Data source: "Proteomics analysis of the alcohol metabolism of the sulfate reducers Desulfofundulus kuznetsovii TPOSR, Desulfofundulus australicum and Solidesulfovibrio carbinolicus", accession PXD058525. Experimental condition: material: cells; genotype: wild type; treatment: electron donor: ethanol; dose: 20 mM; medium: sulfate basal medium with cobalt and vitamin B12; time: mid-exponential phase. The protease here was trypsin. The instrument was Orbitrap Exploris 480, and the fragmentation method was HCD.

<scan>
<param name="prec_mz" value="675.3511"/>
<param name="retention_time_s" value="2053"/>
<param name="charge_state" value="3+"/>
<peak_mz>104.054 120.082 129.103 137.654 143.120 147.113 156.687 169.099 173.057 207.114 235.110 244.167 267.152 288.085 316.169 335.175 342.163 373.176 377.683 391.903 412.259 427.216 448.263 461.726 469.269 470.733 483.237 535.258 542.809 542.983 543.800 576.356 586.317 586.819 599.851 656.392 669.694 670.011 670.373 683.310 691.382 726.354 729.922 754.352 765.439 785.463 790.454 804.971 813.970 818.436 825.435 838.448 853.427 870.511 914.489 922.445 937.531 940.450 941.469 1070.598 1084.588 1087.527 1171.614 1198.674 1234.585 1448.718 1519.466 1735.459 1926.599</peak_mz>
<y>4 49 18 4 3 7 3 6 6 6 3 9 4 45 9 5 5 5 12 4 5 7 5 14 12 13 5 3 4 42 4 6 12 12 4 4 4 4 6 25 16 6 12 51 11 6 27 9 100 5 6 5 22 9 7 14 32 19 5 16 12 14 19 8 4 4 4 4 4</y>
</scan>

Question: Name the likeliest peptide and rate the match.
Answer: RPNDAEAVSFFVDKLGMK
Assignment confidence: confident, 99%
Other candidates: n/a

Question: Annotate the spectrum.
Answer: 754.352 -> b7; 120.082 -> Imm-F; 937.531 -> y8; 790.454 -> y7; 683.310 -> b6; 853.427 -> b8; 940.450 -> b9; 1171.614 -> y10; 129.103 -> y1-H2O; 691.382 -> y6; 1087.527 -> b10; 922.445 -> b9-H2O; 461.726 -> b9-H2O^2; 470.733 -> b9^2; 377.683 -> b7^2; 469.269 -> y8^2; 586.819 -> y10^2 isotope; 1084.588 -> y9; 586.317 -> y10^2; 147.113 -> y1; 427.216 -> b8^2; 576.356 -> y5; 207.114 -> SF-CO internal; 726.354 -> a7; 335.175 -> y3; 448.263 -> y4; 483.237 -> b4; 342.163 -> b6^2; 1234.585 -> b11; 542.809 -> y9^2; 1448.718 -> b13; 104.054 -> Imm-M; 535.258 -> b10-H2O^2; 235.110 -> SF internal

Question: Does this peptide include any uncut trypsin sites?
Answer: 1 in total, after K14.